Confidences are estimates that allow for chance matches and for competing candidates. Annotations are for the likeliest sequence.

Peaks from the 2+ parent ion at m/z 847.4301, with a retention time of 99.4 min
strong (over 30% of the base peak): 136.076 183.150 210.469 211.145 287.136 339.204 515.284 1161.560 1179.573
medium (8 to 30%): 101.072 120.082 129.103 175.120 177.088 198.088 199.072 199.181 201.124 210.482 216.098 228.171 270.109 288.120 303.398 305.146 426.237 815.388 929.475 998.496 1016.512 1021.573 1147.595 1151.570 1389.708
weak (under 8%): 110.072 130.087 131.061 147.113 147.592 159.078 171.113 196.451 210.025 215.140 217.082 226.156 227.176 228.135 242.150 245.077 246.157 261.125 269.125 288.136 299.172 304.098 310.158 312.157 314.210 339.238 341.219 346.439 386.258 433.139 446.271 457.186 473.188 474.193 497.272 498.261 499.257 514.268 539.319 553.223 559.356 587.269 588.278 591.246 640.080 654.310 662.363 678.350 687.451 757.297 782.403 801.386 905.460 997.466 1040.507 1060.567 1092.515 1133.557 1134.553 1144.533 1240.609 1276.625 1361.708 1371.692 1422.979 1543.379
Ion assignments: 177.088 (y2), 305.146 (y3), 515.284 (y5), 678.350 (y6), 226.156 (b2), 339.238 (b3), 539.319 (b5), 782.403 (b7), 929.475 (b8), 1016.512 (b9), 1179.573 (b10), 1276.625 (b11), 1389.708 (b12), 159.078 (y2-H2O), 287.136 (y3-H2O), 288.120 (y3-NH3), 497.272 (y5-H2O), 498.261 (y5-NH3), 998.496 (b9-H2O), 1161.560 (b10-H2O), 1371.692 (b12-H2O), 1151.570 (a10), 1361.708 (a12), 339.204 (int. PIQ), 426.237 (int. PIQS), 654.310 (int. PLAEEN), 101.072 (immonium Q), 120.082 (immonium F), 136.076 (immonium Y)
Putative peptide: KPLAEENFSYPIQSA, probability 0.99
Modified residues: none
Elemental formula: C77H116N18O25
Theoretical neutral mass: 1692.8359 Da
Intensity explained: 49%
Cleavages seen: 10 of 14
Precursor neutral mass: 1692.846 Da

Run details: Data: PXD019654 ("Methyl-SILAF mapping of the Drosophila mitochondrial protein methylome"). The specimen is from Drosophila melanogaster. The proteins underwent trypsin digestion. Acquired with HCD fragmentation.